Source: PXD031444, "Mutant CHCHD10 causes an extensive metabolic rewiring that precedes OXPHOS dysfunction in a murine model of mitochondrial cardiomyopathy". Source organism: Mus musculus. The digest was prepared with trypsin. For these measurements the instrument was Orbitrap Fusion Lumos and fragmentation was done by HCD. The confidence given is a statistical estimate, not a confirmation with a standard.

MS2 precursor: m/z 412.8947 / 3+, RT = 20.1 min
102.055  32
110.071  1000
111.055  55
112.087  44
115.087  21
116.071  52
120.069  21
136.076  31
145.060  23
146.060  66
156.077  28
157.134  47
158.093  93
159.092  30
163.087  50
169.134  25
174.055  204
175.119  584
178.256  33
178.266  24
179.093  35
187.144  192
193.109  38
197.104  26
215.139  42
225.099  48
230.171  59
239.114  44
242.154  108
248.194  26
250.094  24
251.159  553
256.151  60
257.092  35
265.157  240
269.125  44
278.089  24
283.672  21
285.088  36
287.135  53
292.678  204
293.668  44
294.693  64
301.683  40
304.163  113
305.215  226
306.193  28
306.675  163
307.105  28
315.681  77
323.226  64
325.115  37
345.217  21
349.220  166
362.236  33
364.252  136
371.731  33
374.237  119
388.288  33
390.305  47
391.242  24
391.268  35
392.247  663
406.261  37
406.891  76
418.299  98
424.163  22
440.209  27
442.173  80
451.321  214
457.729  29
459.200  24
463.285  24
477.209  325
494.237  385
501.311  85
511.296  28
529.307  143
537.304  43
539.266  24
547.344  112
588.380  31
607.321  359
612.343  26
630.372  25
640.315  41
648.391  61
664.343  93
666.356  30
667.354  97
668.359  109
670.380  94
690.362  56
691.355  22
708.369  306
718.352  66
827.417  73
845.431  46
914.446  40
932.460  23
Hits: {"[+304.2071]-SHTIW[+3.9949]ER": "fairly high, 90%"}
PTMs: a TMTpro tag on the N-terminus and oxidation to kynurenine on W5; Precursor error: +3.2 ppm; Intensity explained: 57%; Protein match: Myomesin 2 (Myom2, Q14BI5); Residues: 162-168; Protein's organism: Mus musculus; Measured neutral mass: 1235.662 Da
Fragment matches:
175.12 → y1
304.16 → y2
494.24 → y3
607.32 → y4
708.37 → y5
845.43 → y6
392.25 → b1
529.31 → b2
265.16 → b2^2
315.68 → b3^2
158.09 → y1-NH3
287.14 → y2-NH3
477.21 → y3-NH3
690.36 → y5-H2O
827.42 → y6-H2O
511.30 → b2-H2O
256.15 → b2-H2O^2
612.34 → b3-H2O
306.68 → b3-H2O^2
364.25 → a1
501.31 → a2
406.89 → prec-H2O^3
187.14 → internal-TI-CO
215.14 → internal-TI
239.11 → internal-HT
102.06 → imm E
110.07 → imm H
112.09 → imm R-NH3
159.09 → imm W
305.22 → tag ion